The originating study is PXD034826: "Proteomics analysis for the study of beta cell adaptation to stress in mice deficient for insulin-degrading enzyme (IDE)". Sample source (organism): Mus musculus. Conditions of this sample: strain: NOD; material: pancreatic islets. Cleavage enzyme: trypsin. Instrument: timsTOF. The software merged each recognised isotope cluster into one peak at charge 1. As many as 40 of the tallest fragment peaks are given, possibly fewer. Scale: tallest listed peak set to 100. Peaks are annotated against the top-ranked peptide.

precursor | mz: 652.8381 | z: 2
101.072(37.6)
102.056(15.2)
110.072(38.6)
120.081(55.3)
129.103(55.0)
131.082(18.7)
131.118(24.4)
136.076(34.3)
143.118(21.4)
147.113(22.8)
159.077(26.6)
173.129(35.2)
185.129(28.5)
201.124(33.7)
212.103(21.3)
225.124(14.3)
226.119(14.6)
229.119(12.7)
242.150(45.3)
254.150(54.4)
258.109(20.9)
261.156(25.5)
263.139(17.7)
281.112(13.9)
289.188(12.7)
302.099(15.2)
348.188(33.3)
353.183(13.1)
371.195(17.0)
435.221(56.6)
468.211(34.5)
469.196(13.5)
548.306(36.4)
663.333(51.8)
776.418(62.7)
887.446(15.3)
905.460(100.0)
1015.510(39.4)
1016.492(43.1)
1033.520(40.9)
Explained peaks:
147.113 → y1 +K
261.156 → y2 +N
348.188 → y3 +S
435.221 → y4 +S
548.306 → y5 +L
663.333 → y6 +D
776.418 → y7 +L
905.460 → y8 +E
1033.520 → y9 +Q
159.077 → b2 +AS
129.103 → y1-H2O
887.446 → y8-H2O
1015.510 → y9-H2O
1016.492 → y9-NH3
254.150 → b3-H2O
131.082 → a2
173.129 → int SL-CO
201.124 → int SL
229.119 → int LD
242.150 → int LQ
258.109 → int QE
353.183 → int LQE-H2O
371.195 → int LQE
101.072 → immonium Q
102.056 → immonium E
Top candidate: ASLQELDLSSNK
Conf.: 0.99
Also possible: n/a
Mods: none
Calculated mass: 1303.6620 Da
Precursor mass error: -0.2 ppm
Explained intensity: 72%
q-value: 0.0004
Protein: Ribonuclease inhibitor (Rnh1, Q91VI7)
Location: 222-233
Taxon: Mus musculus
Precursor neutral mass: 1303.662 Da
Order not shown by the fragments: A1-S2